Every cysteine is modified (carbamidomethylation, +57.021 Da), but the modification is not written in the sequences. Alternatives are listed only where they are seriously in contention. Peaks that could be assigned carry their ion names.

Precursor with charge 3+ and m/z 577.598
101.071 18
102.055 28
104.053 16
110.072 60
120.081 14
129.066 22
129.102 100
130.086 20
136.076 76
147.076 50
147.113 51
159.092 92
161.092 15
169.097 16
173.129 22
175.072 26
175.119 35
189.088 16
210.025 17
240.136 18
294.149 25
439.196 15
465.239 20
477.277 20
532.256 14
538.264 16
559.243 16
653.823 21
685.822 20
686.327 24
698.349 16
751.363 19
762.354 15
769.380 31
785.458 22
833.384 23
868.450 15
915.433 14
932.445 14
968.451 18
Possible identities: no peptide assigned
Observed mass: 1729.772 Da

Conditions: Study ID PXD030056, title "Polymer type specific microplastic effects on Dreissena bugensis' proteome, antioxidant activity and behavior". The sample originates from Dreissena rostriformis bugensis. The sample: material: digestive gland. The enzyme used for digestion was trypsin. Instrument: Q Exactive HF-X.